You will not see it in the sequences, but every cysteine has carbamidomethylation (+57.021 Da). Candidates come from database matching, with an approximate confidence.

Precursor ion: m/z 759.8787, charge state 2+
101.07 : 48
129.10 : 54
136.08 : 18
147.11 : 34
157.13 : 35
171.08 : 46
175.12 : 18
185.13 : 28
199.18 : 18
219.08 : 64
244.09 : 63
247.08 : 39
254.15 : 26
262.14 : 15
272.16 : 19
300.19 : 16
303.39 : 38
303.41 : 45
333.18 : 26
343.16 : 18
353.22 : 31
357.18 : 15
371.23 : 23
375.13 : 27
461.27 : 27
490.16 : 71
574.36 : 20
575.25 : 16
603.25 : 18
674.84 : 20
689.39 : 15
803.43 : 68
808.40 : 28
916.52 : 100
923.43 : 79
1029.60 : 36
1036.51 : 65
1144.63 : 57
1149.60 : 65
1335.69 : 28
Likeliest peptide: DMQDILNDLKADK 99%
Modifications: none
Intensity explained: 56%
Protein match: GH08937p (ND-24, Q7JYN2)
Precursor neutral mass: 1517.743 Da
Residues whose order the peaks leave open: D1-M2
Labelled peaks:
101.07 : 48 = imm(Q)
129.10 : 54 = y1-H2O
136.08 : 18 = n/a
147.11 : 34 = y1
157.13 : 35 = n/a
171.08 : 46 = n/a
175.12 : 18 = n/a
185.13 : 28 = n/a
199.18 : 18 = n/a
219.08 : 64 = a2
244.09 : 63 = QD internal
247.08 : 39 = b2
254.15 : 26 = n/a
262.14 : 15 = y2
272.16 : 19 = n/a
300.19 : 16 = n/a
303.39 : 38 = n/a
303.41 : 45 = n/a
333.18 : 26 = y3
343.16 : 18 = LND internal
353.22 : 31 = n/a
357.18 : 15 = QDI internal
371.23 : 23 = n/a
375.13 : 27 = b3
461.27 : 27 = y4
490.16 : 71 = b4
574.36 : 20 = y5
575.25 : 16 = a5
603.25 : 18 = b5
674.84 : 20 = n/a
689.39 : 15 = y6
803.43 : 68 = y7
808.40 : 28 = n/a
916.52 : 100 = y8
923.43 : 79 = n/a
1029.60 : 36 = y9
1036.51 : 65 = n/a
1144.63 : 57 = y10
1149.60 : 65 = n/a
1335.69 : 28 = n/a
Likely interfering peptide: AISVLIDQMSSISR [z=2] - y1 at 175.12, b2 at 185.13, b3 at 272.16, b4 at 371.23, y7 at 808.40, y8 at 923.43, y9 at 1036.51, y10 at 1149.60, y12 at 1335.69

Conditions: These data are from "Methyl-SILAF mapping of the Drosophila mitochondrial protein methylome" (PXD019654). The biological source of the sample is Drosophila melanogaster. The study maps mitochondrial protein methylation in Drosophila larvae using stable isotope labelling of amino acids in flies (methyl-SILAF) on holidic food. These runs appear to test whether folate species contribute methyl groups to proteins: larvae were fed heavy-labelled serine and total lysates were compared with a background run. Digestion of the proteins employed trypsin. The fragments were produced by HCD.